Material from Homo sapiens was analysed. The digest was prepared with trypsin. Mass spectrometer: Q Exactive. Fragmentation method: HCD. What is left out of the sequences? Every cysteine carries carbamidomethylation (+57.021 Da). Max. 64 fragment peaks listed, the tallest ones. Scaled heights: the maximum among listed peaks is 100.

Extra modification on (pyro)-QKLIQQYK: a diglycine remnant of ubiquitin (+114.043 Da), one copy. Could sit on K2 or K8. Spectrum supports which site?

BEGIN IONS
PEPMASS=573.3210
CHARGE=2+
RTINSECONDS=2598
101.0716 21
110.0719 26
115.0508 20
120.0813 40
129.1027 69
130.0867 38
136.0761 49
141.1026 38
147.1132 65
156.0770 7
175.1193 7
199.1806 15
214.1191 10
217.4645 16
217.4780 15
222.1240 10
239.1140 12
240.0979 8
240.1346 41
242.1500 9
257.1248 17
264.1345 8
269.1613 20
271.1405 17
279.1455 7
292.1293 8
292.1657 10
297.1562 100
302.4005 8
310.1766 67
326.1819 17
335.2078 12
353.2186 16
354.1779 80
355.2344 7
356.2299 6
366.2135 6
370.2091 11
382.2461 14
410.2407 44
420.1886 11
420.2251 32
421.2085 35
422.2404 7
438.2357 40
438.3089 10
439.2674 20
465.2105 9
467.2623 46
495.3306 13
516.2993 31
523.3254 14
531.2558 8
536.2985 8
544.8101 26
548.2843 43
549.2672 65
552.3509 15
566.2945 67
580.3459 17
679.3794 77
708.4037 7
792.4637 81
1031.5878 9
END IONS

Agreement with b2 at 354.1779, y5 at 679.3794 and y6 at 792.4637 is found for K2 but not for K8. It sits on K2: (pyro)-QK(gg)LIQQYK.

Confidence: confident, 99%
Assignments: 101.07: Imm-Q; 129.10: y1-H2O; 130.09: y1-NH3; 136.08: Imm-Y; 147.11: y1; 242.15: internal IQ; 257.12: internal QQ; 264.13: internal QY-CO; 292.13: internal QY; 292.17: y2-H2O; 310.18: y2; 326.18: a2; 354.18: b2; 355.23: internal LIQ; 356.23: internal K(gg)L; 370.21: internal IQQ; 420.19: internal QQY; 420.23: y3-H2O; 421.21: y3-NH3; 438.24: y3; 439.27: a3; 467.26: b3; 548.28: y4-H2O; 549.27: y4-NH3; 552.35: a4; 566.29: y4; 580.35: b4; 679.38: y5; 708.40: b5; 792.46: y6